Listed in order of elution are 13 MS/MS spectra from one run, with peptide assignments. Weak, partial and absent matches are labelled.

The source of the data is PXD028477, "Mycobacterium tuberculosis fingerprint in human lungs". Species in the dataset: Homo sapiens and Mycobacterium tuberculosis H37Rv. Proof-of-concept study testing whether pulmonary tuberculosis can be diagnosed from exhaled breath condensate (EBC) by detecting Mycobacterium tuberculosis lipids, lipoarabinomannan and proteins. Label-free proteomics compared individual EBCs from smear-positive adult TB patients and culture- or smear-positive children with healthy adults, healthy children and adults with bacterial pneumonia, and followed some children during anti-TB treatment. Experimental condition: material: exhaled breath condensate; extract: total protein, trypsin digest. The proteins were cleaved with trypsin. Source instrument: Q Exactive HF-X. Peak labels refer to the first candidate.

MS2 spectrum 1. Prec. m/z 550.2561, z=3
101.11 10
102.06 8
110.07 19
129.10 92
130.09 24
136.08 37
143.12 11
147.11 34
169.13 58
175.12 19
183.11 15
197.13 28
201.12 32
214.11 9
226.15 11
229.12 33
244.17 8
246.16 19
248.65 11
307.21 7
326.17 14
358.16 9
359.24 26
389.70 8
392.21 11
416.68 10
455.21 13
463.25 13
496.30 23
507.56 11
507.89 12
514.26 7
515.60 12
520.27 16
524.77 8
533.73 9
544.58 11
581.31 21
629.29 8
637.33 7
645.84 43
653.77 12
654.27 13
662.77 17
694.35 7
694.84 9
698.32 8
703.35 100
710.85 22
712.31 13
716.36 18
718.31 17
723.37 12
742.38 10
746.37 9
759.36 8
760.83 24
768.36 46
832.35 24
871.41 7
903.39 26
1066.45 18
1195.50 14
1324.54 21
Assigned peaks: 175.12 (y1 +R), 246.16 (y2 +A), 359.24 (y3 +L), 496.30 (y4 +H), 248.65 (y4++), 718.31 (y5 +C[Cysteinyl]), 832.35 (y6 +N), 416.68 (y6++), 903.39 (y7 +A), 1066.45 (y8 +Y), 533.73 (y8++), 1195.50 (y9 +E), 1324.54 (y10 +E), 662.77 (y10++), 712.31 (y11++ +V), 760.83 (y12++ +P), 507.56 (y12+++), 226.15 (b2 +KP), 746.37 (b6), 653.77 (y10-H2O++), 307.21 (b3-H2O), 101.11 (a1), 544.58 (parent-NH3+++), 326.17 (int(PVE)), 358.16 (int(VEE)), 455.21 (int(PVEE)), 102.06 (imm. E), 110.07 (imm. H), 136.08 (imm. Y), 507.89 (y12+++ 13C), 654.27 (y10-H2O++ 13C)
First choice: KPVEEYANC[Cysteinyl]HLAR
Probability: 0.90

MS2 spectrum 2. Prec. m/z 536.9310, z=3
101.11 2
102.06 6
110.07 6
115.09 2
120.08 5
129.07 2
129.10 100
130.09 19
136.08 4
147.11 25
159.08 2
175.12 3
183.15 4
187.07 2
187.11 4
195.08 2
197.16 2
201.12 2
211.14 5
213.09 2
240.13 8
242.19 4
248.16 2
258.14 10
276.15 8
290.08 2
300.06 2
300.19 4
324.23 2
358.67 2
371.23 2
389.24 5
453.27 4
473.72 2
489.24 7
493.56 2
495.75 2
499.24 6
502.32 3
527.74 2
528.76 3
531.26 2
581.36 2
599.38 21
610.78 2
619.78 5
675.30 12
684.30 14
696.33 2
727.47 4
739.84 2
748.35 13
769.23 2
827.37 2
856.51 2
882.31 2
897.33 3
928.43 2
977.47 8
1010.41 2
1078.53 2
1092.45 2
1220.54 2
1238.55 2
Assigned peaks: 147.11 (y1 +K), 276.15 (y2 +E), 389.24 (y3 +L), 502.32 (y4 +L), 599.38 (y5 +P), 300.19 (y5++), 727.47 (y6 +K), 856.51 (y7 +E), 1238.55 (y9 +C[Cysteinyl]C[Carbamidomethyl]), 619.78 (y9++), 684.30 (y10++ +E), 748.35 (y11++ +K), 499.24 (y11+++), 242.19 (b2 +LK), 371.23 (b3 +E), 882.31 (b6 +C[Cysteinyl]C[Carbamidomethyl]E), 1010.41 (b7 +K), 1220.54 (b9 +PL), 610.78 (b9++), 129.10 (y1-H2O), 130.09 (y1-NH3), 258.14 (y2-H2O), 581.36 (y5-H2O), 675.30 (y10-H2O++), 739.84 (y11-NH3++), 531.26 (parent-NH3+++), 183.15 (int(PL-CO)), 211.14 (int(PL)), 290.08 (int(C[Carbamidomethyl]E)), 324.23 (int(PLL)), 453.27 (int(PLLE)), 101.11 (imm. K), 102.06 (imm. E)
First choice: LKEC[Cysteinyl]C[Carbamidomethyl]EKPLLEK
Probability: 0.90

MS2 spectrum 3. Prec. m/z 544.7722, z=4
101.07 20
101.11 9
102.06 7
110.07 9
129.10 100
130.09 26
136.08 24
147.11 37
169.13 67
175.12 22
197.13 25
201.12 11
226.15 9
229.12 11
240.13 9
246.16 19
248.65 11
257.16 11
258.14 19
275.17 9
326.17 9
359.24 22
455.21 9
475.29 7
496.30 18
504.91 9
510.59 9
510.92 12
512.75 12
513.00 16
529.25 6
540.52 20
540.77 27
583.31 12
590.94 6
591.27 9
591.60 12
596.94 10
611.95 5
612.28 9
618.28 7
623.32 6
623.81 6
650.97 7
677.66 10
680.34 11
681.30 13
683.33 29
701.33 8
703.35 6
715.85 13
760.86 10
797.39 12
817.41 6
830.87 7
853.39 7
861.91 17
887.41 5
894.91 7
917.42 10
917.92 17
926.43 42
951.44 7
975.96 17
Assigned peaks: 623.32 (y11++), 680.34 (y12++ +N), 715.85 (y13++ +A), 797.39 (y14++ +Y), 861.91 (y15++ +E), 926.43 (y16++ +E), 975.96 (y17++ +V), 650.97 (y17+++), 683.33 (y18+++ +P), 512.75 (y18++++), 226.15 (b2 +KP), 583.31 (b5 +VEE), 817.41 (b7 +YA), 853.39 (y15-NH3++), 917.92 (y16-NH3++), 101.11 (a1), 540.52 (parent-NH3++++), 326.17 (int(PVE)), 455.21 (int(PVEE)), 102.06 (imm. E), 110.07 (imm. H), 136.08 (imm. Y), 513.00 (y18++++ 13C), 540.77 (parent-NH3++++ 13C), 623.81 (y11++ 13C)
First choice: KPVEEYANC[Carbamidomethyl]HLARAPNHAV
Probability: 0.90

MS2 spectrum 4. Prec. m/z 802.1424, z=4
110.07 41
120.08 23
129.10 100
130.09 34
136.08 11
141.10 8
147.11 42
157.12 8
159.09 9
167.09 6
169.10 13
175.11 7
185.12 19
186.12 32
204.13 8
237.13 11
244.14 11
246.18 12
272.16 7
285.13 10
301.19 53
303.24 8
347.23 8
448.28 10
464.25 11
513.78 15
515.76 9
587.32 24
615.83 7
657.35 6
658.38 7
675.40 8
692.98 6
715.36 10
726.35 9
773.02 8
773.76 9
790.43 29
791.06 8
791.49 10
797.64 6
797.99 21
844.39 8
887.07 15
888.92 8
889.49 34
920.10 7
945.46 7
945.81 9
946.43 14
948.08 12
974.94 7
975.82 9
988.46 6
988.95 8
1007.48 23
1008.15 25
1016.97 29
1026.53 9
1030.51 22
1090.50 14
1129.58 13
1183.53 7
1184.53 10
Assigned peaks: 147.11 (y1 +K), 246.18 (y2 +V), 347.23 (y3 +T), 448.28 (y4 +T), 675.40 (y6 +QV), 790.43 (y7 +D), 889.49 (y8 +V), 513.78 (y9++ +H), 587.32 (y10++ +F), 888.92 (y15++), 946.43 (y16++ +D), 945.46 (y23+++), 1007.48 (y24+++ +W), 186.12 (b2 +GK), 657.35 (b5 +WER), 1030.51 (b8 +PFE), 515.76 (b8++), 1129.58 (b9 +V), 715.36 (b11++ +K[Carbamidomethyl]D), 1016.97 (b16++), 1090.50 (b17++ +F), 773.02 (b18+++ +H), 844.39 (b20+++ +VD), 887.07 (b21+++ +Q), 920.10 (b22+++ +V), 129.10 (y1-H2O), 130.09 (y1-NH3), 169.10 (b2-NH3), 797.64 (parent-H2O++++), 285.13 (int(FH)), 110.07 (imm. H), 120.08 (imm. F), 159.09 (imm. W)
First choice: GKWERPFEVK[Carbamidomethyl]DTEEEDFHVDQVTTVK
Probability: 0.70

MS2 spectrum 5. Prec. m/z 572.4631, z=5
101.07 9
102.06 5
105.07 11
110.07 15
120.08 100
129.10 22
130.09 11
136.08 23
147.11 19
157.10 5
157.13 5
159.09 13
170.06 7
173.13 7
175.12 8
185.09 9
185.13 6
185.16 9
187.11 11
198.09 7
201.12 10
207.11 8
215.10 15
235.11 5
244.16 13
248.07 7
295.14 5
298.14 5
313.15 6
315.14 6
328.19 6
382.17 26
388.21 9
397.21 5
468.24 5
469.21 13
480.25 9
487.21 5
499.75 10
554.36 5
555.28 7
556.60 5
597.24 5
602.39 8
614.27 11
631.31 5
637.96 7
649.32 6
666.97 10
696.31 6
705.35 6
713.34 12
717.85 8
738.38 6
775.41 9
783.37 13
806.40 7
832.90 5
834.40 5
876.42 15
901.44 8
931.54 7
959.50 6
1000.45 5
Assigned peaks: 147.11 (y1 +K), 649.32 (y10++), 717.85 (y11++ +H), 783.37 (y12++ +M), 832.90 (y13++ +V), 876.42 (y14++ +S), 637.96 (y15+++ +C[Carbamidomethyl]), 666.97 (y16+++ +S), 315.14 (b2 +WQ), 614.27 (b5 +QGN), 713.34 (b6 +V), 129.10 (y1-H2O), 130.09 (y1-NH3), 597.24 (b5-NH3), 696.31 (b6-NH3), 157.13 (int(AL-CO)), 185.13 (int(AL)), 187.11 (int(SV)), 207.11 (int(FS-CO)), 235.11 (int(FS)), 248.07 (int(SC[Carbamidomethyl])), 101.07 (imm. Q), 102.06 (imm. E), 110.07 (imm. H), 120.08 (imm. F), 136.08 (imm. Y), 159.09 (imm. W)
First choice: WQQGNVFSC[Carbamidomethyl]SVMHEALH[Carbamidomethyl]NHYTQK
Probability: 0.30
Alternatives: WQQGNVFSC[Carbamidomethyl]SVMHEALHNH[Carbamidomethyl]YTQK (confidence 0.30); WQQGNVFSC[Carbamidomethyl]SVMHE[Carbamidomethyl]ALHNHYTQK (confidence 0.05); WQQGNVFSC[Carbamidomethyl]SVMH[Carbamidomethyl]EALHNHYTQK (confidence 0.05)

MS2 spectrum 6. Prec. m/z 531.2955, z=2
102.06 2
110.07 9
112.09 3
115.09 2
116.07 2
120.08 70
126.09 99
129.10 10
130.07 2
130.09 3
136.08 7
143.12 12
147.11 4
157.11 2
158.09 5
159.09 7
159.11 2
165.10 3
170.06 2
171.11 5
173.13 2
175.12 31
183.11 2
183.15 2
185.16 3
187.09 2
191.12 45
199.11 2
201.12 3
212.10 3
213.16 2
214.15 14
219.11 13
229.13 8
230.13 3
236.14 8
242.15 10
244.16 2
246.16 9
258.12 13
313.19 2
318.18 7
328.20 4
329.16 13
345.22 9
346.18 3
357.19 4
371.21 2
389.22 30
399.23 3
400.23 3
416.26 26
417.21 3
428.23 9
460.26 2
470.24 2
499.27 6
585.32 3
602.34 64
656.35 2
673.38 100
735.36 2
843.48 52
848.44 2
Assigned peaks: 175.12 (y1 +R), 246.16 (y2 +A), 345.22 (y3 +V), 416.26 (y4 +A), 602.34 (y5 +W), 673.38 (y6 +A), 843.48 (y7 +K[Acetyl]), 219.11 (b2 +AF), 389.22 (b3 +K[Acetyl]), 460.26 (b4 +A), 157.11 (y1-H2O), 158.09 (y1-NH3), 229.13 (y2-NH3), 328.20 (y3-NH3), 399.23 (y4-NH3), 585.32 (y5-NH3), 656.35 (y6-NH3), 371.21 (b3-H2O), 191.12 (a2), 171.11 (int(AV)), 214.15 (int(K[Acetyl]A-CO)), 230.13 (int(AW-CO)), 242.15 (int(K[Acetyl]A)), 258.12 (int(AW)), 318.18 (int(FK[Acetyl])), 329.16 (int(AWA)), 357.19 (int(WAV)), 428.23 (int(K[Acetyl]AW)), 499.27 (int(K[Acetyl]AWA)), 112.09 (imm. R-NH3), 120.08 (imm. F), 126.09 (imm. K(ac)-NH3), 143.12 (imm. K(ac)), 159.09 (imm. W)
First choice: AFK[Acetyl]AWAVAR
Probability: 0.90

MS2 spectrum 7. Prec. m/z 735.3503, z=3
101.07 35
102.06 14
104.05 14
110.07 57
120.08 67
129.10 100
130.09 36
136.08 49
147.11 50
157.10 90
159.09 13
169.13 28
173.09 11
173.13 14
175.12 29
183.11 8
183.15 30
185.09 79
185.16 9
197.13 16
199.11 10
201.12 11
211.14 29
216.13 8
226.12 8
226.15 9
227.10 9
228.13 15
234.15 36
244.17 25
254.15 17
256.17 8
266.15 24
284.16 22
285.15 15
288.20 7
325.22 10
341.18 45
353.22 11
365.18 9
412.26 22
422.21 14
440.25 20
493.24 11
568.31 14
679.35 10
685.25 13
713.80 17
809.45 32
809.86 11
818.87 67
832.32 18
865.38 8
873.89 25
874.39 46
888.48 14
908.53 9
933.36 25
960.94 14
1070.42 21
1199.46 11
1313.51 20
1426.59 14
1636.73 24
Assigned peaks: none
First choice: no peptide assigned

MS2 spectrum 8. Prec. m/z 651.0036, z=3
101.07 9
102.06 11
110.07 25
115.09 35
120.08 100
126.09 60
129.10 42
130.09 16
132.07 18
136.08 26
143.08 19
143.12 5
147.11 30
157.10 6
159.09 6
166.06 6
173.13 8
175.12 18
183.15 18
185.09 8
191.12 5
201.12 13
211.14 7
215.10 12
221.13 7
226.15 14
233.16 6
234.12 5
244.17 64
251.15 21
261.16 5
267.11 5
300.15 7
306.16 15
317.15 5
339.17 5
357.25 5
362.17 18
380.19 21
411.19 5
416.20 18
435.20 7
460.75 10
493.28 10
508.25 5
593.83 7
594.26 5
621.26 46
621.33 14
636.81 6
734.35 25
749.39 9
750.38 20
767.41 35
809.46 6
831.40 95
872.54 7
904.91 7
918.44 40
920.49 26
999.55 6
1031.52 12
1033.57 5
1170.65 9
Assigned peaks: 175.12 (y1 +R), 306.16 (y2 +M), 435.20 (y3 +E), 621.26 (y5 +GE), 734.35 (y6 +L), 831.40 (y7 +P), 416.20 (y7++), 918.44 (y8 +S), 1031.52 (y9 +L), 251.15 (b2 +LH), 380.19 (b3 +E), 493.28 (b4 +L), 621.33 (b5 +Q), 750.38 (b6 +E), 920.49 (b7 +K[Acetyl]), 460.75 (b7++), 1033.57 (b8 +L), 300.15 (int(LGE)), 508.25 (int(HELQ)), 101.07 (imm. Q), 102.06 (imm. E), 110.07 (imm. H), 126.09 (imm. K(ac)-NH3), 143.12 (imm. K(ac))
First choice: LHELQEK[Acetyl]LSPLGEEMR
Probability: 0.90

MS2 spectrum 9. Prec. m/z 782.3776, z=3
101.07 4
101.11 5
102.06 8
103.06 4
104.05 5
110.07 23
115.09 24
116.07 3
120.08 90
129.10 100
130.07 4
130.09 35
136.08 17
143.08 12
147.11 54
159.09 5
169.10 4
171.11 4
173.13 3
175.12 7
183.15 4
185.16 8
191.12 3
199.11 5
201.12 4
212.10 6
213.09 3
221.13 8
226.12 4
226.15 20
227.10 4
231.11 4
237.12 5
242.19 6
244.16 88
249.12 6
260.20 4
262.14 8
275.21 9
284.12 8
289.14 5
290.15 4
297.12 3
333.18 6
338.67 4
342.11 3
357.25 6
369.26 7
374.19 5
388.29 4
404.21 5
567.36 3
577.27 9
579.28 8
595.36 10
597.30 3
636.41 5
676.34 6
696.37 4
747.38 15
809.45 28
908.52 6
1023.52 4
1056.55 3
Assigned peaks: 147.11 (y1 +K), 244.16 (y2 +P), 1023.52 (y8), 577.27 (b6), 289.14 (b6++), 676.34 (b7 +V), 338.67 (b7++), 747.38 (b8 +A), 374.19 (b8++), 129.10 (y1-H2O), 130.09 (y1-NH3), 226.15 (y2-H2O), 579.28 (b12-H2O++), 169.10 (int(AP)), 171.11 (int(VA)), 173.13 (int(TV-CO)), 199.11 (int(PT)), 201.12 (int(TV)), 221.13 (int(TF-CO)), 231.11 (int(TF-H2O)), 249.12 (int(TF)), 101.11 (imm. K), 102.06 (imm. E), 110.07 (imm. H), 120.08 (imm. F), 136.08 (imm. Y), 159.09 (imm. W)
First choice: PPSASHVAPTETFTYEWTVPK
Probability: 0.35

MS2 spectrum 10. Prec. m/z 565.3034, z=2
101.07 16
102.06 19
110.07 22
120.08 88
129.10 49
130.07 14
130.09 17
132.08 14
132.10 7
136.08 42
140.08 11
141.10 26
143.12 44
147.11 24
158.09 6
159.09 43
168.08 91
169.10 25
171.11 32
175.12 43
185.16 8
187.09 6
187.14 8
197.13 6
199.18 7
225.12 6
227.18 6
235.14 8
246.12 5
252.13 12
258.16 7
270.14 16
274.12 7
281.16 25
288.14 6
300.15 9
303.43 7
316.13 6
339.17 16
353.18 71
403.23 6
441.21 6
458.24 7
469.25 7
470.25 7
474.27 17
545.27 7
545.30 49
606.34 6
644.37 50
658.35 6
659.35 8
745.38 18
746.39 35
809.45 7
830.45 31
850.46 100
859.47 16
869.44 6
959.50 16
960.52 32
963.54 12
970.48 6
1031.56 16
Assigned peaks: 175.12 (y1 +R), 474.27 (y3 +E[Carbamidomethyl]I), 545.30 (y4 +A), 644.37 (y5 +V), 830.45 (y6 +W), 959.50 (y7 +E), 171.11 (b2 +GL), 300.15 (b3 +E), 158.09 (y1-NH3), 143.12 (a2), 102.06 (imm. E), 159.09 (imm. W)
First choice: GLEWVAE[Carbamidomethyl]IR
Probability: 0.75

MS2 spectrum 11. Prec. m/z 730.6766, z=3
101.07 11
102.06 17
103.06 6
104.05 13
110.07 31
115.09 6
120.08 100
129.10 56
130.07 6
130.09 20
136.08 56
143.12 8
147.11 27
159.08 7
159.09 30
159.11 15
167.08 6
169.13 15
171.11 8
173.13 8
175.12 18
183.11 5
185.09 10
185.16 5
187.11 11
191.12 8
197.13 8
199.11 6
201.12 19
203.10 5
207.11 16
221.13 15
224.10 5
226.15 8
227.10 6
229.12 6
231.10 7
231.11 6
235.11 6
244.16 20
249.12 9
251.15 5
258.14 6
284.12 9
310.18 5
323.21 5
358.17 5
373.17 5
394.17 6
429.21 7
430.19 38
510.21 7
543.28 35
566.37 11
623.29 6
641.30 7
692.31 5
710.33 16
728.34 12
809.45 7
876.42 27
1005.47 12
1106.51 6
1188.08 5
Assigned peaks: 147.11 (y1 +K), 373.17 (y3 +N[Ammonia-loss]E), 430.19 (y4 +G), 543.28 (y5 +L), 876.42 (y7 +FW), 1005.47 (y8 +E), 1106.51 (y9 +T), 641.30 (b6), 728.34 (b7 +S), 129.10 (y1-H2O), 130.09 (y1-NH3), 258.14 (y2-H2O), 510.21 (b5-H2O), 623.29 (b6-H2O), 710.33 (b7-H2O), 102.06 (a1), 159.08 (a2), 143.12 (int(LG-CO)), 167.08 (int(SP-H2O)), 171.11 (int(LG)), 173.13 (int(LS-CO)), 183.11 (int(LS-H2O)), 185.09 (int(SP)), 199.11 (int(PT)), 201.12 (int(LS)), 203.10 (int(TT)), 231.10 (int(TE)), 251.15 (int(HL)), 110.07 (imm. H), 120.08 (imm. F), 159.09 (imm. W)
First choice: EGFGHLSPTGTTEFWLGN[Ammonia-loss]EK
Probability: 0.40

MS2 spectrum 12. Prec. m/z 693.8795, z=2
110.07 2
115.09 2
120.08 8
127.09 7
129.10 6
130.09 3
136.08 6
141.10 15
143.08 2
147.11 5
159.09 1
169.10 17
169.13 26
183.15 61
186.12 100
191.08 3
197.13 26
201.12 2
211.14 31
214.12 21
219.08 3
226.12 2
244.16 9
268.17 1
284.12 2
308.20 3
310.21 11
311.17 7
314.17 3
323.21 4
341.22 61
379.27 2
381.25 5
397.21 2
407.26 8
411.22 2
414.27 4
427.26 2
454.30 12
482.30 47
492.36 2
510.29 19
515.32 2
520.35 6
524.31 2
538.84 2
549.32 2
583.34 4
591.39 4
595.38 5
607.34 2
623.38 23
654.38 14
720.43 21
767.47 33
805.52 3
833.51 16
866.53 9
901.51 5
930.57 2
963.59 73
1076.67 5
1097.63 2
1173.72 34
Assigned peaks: 147.11 (y1 +K), 414.27 (y4 +PGL), 515.32 (y5 +T), 901.51 (y8 +SWI), 1097.63 (y10 +PV), 549.32 (y10++), 219.08 (b2 +SM), 129.10 (y1-H2O), 130.09 (y1-NH3), 191.08 (a2), 159.09 (imm. W)
First choice: SMAPVSWITPGLK
Probability: 0.55

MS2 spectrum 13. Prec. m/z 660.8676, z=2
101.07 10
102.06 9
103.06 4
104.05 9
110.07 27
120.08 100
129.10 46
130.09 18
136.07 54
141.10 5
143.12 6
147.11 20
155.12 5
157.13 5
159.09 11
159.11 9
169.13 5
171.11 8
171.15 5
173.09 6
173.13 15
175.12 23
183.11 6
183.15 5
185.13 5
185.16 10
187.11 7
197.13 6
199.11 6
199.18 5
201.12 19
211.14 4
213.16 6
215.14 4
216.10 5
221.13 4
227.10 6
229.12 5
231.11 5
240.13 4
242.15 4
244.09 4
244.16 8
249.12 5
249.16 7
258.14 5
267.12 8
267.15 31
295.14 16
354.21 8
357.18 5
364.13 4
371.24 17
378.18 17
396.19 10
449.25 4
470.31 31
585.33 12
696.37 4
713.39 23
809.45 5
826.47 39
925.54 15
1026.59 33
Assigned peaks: 175.12 (y1 +R), 371.24 (y3 +PV), 470.31 (y4 +V), 585.33 (y5 +D), 713.39 (y6 +Q), 826.47 (y7 +L), 925.54 (y8 +V), 1026.59 (y9 +T), 295.14 (b2 +FF), 396.19 (b3 +T), 354.21 (y3-NH3), 696.37 (y6-NH3), 809.45 (y7-NH3), 378.18 (b3-H2O), 267.15 (a2), 169.13 (int(VP-CO)), 173.13 (int(TV-CO)), 183.11 (int(TV-H2O)), 185.16 (int(VL-CO)), 197.13 (int(VP)), 201.12 (int(TV)), 213.16 (int(VL)), 216.10 (int(QD-CO)), 221.13 (int(FT-CO)), 231.11 (int(FT-H2O)), 242.15 (int(LQ)), 244.09 (int(QD)), 249.12 (int(FT)), 357.18 (int(LQD)), 101.07 (imm. Q), 120.08 (imm. F)
First choice: FFTVLQDVPVR
Probability: 0.99